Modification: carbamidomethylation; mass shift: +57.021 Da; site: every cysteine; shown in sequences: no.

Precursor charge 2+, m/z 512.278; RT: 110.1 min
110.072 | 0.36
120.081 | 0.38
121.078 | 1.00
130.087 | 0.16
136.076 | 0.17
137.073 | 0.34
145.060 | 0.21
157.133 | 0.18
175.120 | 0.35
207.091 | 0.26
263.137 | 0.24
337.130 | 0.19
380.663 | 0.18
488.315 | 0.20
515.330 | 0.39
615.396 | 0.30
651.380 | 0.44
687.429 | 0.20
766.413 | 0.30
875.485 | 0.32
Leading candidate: SGLDYTIVR
Confidence: 99%
PTMs: none
Molecular formula: C45H74N12O15
Monoisotopic mass: 1022.5397 Da
Intensity explained: 27%
Backbone bonds with an ion: 5 of 8
Protein match: NAD(P)-binding domain-containing protein (LOC112292593, A0A7I4F661)
Position in protein: 598-606
Taxon: Physcomitrium patens
Observed mass: 1022.541 Da
Fragment matches:
110.072 | 0.36 (unassigned)
120.081 | 0.38 (unassigned)
121.078 | 1.00 (unassigned)
130.087 | 0.16 (unassigned)
136.076 | 0.17 (imm. Y)
137.073 | 0.34 (unassigned)
145.060 | 0.21 (b2+)
157.133 | 0.18 (unassigned)
175.120 | 0.35 (y1+)
207.091 | 0.26 (unassigned)
263.137 | 0.24 (unassigned)
337.130 | 0.19 (unassigned)
380.663 | 0.18 (unassigned)
488.315 | 0.20 (y4+)
515.330 | 0.39 (unassigned)
615.396 | 0.30 (unassigned)
651.380 | 0.44 (y5+)
687.429 | 0.20 (unassigned)
766.413 | 0.30 (y6+)
875.485 | 0.32 (unassigned)

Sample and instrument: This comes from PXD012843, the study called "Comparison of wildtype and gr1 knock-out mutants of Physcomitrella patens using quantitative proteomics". Sample: Physcomitrium patens. Sample details: material: protonema; treatment: high light; time: 1 h; mixed genotypes: wild type background (plastid roGFP2 sensor line) and gr1 knockout. Digestion of the proteins employed trypsin. How were the spectra acquired? On Q Exactive, using HCD.